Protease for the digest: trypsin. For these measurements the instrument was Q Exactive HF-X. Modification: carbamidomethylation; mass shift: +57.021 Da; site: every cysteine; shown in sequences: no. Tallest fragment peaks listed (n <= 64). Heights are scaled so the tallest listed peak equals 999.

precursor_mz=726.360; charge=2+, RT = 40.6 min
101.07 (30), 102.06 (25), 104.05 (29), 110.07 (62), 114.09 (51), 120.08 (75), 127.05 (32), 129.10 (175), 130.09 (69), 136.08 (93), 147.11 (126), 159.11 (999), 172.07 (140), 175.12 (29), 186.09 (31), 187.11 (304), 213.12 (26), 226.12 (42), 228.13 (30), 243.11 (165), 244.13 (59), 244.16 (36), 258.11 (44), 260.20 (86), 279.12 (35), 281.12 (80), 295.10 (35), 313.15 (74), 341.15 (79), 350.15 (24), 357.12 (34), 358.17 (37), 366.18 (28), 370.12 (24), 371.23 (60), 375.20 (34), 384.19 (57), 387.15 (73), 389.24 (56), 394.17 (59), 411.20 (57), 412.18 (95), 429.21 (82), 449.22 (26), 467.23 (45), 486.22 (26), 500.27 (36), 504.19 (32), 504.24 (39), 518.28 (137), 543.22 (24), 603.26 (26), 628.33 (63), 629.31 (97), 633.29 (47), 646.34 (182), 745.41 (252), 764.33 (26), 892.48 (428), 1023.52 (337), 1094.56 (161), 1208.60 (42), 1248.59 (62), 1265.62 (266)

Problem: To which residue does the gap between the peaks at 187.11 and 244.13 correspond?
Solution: Gap: 57.02 | Match: glycine (G) | Residue mass: 57.02

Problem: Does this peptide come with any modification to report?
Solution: The answer is no.

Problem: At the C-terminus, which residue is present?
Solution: It is lysine (K).

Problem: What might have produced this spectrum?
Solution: SVGNAMFVQEELK
Estimated probability: 99%

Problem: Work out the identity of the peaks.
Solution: 101.07 (imm. Q) | 102.06 (imm. E) | 104.05 (imm. M) | 120.08 (imm. F) | 129.10 (y1-H2O) | 130.09 (y1-NH3) | 147.11 (y1) | 159.11 (a2) | 172.07 (int. GN) | 186.09 (int. NA) | 187.11 (b2) | 226.12 (b3-H2O) | 228.13 (int. VQ) | 243.11 (int. GNA) | 244.13 (b3) | 258.11 (int. QE) | 260.20 (y2) | 279.12 (int. MF) | 341.15 (b4-NH3) | 350.15 (int. AMF) | 358.17 (b4) | 371.23 (y3-H2O) | 375.20 (int. FVQ) | 387.15 (int. QEE) | 389.24 (y3) | 411.20 (b5-H2O) | 412.18 (b5-NH3) | 429.21 (b5) | 486.22 (int. VQEE) | 500.27 (y4-H2O) | 504.24 (int. FVQE) | 518.28 (y4) | 543.22 (b6-NH3) | 628.33 (y5-H2O) | 629.31 (y5-NH3) | 646.34 (y5) | 745.41 (y6) | 892.48 (y7) | 1023.52 (y8) | 1094.56 (y9) | 1208.60 (y10) | 1248.59 (y11-NH3) | 1265.62 (y11)

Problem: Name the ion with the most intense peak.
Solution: m/z 159.11 is assigned as a2, that is, the first 2 residues (SV), charge 1+, minus CO.